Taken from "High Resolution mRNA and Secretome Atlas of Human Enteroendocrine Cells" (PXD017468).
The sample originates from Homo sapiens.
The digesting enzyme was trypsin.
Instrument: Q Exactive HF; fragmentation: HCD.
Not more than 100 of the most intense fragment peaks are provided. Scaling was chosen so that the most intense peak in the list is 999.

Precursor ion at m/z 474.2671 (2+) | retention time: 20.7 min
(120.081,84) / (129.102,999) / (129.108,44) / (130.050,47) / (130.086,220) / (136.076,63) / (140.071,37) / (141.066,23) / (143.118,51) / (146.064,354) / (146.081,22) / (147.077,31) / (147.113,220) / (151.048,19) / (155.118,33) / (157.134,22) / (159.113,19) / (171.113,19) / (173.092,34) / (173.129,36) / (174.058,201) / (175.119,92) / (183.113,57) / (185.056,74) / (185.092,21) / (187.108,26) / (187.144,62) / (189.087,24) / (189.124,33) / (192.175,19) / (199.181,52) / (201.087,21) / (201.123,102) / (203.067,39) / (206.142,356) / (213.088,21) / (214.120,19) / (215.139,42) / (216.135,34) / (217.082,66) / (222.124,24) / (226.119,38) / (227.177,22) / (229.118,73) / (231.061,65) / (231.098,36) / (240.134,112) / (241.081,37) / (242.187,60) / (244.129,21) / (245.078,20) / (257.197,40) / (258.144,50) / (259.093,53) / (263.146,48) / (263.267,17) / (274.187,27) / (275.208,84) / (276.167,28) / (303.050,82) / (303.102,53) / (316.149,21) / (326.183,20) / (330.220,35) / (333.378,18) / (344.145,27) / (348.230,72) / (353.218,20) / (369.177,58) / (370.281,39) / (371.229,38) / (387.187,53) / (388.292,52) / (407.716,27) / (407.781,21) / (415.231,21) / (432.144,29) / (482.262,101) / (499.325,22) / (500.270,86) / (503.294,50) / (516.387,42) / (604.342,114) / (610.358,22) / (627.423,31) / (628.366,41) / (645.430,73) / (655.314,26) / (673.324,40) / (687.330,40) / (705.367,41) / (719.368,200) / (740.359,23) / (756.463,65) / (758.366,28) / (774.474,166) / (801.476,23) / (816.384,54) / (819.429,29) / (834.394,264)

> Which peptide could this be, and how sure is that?
- [Acetyl]-MEEKLKK [99%]

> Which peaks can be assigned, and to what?
y1-H2O 129.10; y1-NH3 130.09; a1 146.06; y1 147.11; b1 174.06; y2-H2O 257.20; y2 275.21; b2 303.10; internal-EKL-H2O 353.22; internal-EEK-H2O 369.18; y3-H2O 370.28; internal-EKL 371.23; internal-EEK 387.19; y3 388.29; b3 432.14; internal-EKLK 499.33; internal-EEKL 500.27; y4 516.39; y5-H2O 627.42; y5 645.43; b5-H2O 655.31; b5 673.32; y6-H2O 756.46; y6 774.47

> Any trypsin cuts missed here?
2, C-terminal to K4 and K6.

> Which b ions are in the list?
b1, b2, b3 and b5.

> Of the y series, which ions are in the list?
y1, y2, y3, y4, y5 and y6.